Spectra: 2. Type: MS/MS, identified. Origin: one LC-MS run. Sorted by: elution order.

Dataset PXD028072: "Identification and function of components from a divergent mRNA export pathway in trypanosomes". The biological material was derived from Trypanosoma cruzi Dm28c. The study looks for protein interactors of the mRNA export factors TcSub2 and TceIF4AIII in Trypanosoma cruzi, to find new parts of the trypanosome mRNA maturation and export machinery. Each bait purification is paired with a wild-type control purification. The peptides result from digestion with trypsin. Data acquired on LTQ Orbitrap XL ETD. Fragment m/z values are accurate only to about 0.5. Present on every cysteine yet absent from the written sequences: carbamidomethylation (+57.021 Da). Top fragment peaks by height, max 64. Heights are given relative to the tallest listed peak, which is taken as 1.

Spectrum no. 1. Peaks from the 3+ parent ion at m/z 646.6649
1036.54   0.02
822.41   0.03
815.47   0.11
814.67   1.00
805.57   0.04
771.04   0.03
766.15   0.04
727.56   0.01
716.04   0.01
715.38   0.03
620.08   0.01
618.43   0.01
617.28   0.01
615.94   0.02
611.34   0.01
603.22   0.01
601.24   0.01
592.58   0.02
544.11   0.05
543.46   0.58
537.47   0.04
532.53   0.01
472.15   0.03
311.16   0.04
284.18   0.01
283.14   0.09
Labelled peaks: 766.15 = y13²⁺, 814.67 = y14²⁺ +P, 543.46 = y14³⁺, 592.58 = y15³⁺ +F, 311.16 = b2 +YF, 805.57 = y14-H2O²⁺, 283.14 = a2
Ranked matches:
  YFPTQALNFAFKDTFK, 0.90
Calculated mass: 1936.9723 Da | Error: +0.3 ppm | Protein's organism: Trypanosoma cruzi

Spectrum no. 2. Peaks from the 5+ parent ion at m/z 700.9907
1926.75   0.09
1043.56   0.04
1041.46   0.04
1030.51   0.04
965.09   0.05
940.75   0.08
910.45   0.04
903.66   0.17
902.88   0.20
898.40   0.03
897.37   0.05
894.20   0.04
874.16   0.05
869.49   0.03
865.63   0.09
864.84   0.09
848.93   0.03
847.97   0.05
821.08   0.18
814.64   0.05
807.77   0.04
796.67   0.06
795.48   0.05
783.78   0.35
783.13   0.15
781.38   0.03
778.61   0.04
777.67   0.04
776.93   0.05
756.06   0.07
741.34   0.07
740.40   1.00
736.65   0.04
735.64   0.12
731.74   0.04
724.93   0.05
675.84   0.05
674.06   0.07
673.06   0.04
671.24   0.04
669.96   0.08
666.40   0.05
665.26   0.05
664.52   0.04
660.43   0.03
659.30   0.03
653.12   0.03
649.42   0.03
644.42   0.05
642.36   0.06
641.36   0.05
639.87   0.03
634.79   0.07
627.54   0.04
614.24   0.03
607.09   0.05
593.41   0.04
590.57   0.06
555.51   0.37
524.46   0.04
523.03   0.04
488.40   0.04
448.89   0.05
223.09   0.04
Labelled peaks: 524.46 = y4, 488.40 = y8²⁺, 735.64 = y12²⁺, 590.57 = y15³⁺ +PSD, 740.40 = y19³⁺, 783.13 = y20³⁺ +E, 821.08 = y21³⁺ +L, 864.84 = y22³⁺ +M, 902.88 = y23³⁺ +D, 940.75 = y24³⁺ +L, 795.48 = b8, 910.45 = b9 +D, 1041.46 = b10 +M, 593.41 = b6-H2O, 664.52 = b7-H2O
Ranked matches:
  GPTLLEALDMLEPPVRPSDKPLRLPLQDVYK, 0.90
Calculated mass: 3499.9113 Da | Error: +1.7 ppm | Protein's organism: Trypanosoma cruzi